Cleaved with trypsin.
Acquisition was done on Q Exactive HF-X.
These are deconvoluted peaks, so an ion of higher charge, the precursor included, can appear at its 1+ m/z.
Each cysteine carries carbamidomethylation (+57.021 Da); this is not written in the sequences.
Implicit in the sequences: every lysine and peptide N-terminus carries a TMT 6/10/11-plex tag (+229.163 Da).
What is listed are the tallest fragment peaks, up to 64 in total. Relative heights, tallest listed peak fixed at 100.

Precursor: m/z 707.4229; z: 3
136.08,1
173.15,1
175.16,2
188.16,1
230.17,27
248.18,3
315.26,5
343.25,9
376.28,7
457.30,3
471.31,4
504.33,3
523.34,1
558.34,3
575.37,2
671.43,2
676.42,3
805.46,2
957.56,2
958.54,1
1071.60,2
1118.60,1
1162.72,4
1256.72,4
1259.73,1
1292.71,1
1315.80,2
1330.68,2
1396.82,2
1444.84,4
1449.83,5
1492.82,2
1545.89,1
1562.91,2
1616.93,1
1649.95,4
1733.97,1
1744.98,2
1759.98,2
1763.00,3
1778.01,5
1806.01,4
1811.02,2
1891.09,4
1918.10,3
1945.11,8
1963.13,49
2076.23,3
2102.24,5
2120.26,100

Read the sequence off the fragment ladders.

Precursor m/z = 707.4229, charge = 3+, neutral mass = 2119.247 Da.

With water plus a proton (19.018) as the starting point, the y ladder from the C-terminus reads:
y1 376.28: +357.26 = K(+229.16)
y2 504.33: +128.05 = Q
y3 575.37: +71.04 = A
y4 676.42: +101.05 = T
y5 805.46: +129.04 = E
y6 1162.72: +357.26 = K(+229.16)
y? 1449.83: +287.11 = a gap, perhaps T + W
y? 1562.91: +113.08 = L/I
y? 1649.95: +87.04 = S
y? 1778.01: +128.06 = Q
From the last y ion up to MH+: 342.24 = L/I with the terminal +229.16

b ions: N-terminus first, starting mass one proton (1.007):
b1 343.25: +342.24 = L/I with the terminal +229.16
b2 471.31: +128.06 = Q
b3 558.34: +87.03 = S
b4 671.43: +113.09 = L/I
b? 958.54: +287.11 = a gap, perhaps T + W
b? 1315.80: +357.26 = K(+229.16)
b? 1444.84: +129.04 = E
b? 1545.89: +101.05 = T
b? 1616.93: +71.04 = A
b? 1744.98: +128.05 = Q
Spacing between the final b ion and MH+ minus water: 357.26 = K(+229.16)

Together the steps give LQSL<287.11>KETAQK, with each open stretch written as its mass. I and L are not distinguished.

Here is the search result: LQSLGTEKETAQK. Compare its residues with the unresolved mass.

287.11 Da is GTE, whose residues add up to 287.112.
The whole peptide comes to 2119.246 Da, against 2119.247 measured.

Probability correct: 99%
Peak identities: 230.17 [whole tag], 315.26 [a1], 343.25 [b1], 376.28 [y1], 471.31 [b2], 504.33 [y2], 558.34 [b3], 575.37 [y3], 671.43 [b4], 676.42 [y4], 805.46 [y5], 958.54 [b7], 1162.72 [y6], 1315.80 [b8], 1444.84 [b9], 1449.83 [y9], 1545.89 [b10], 1562.91 [y10], 1616.93 [b11], 1649.95 [y11], 1744.98 [b12], 1759.98 [y12-H2O], 1778.01 [y12], 2120.26 [precursor]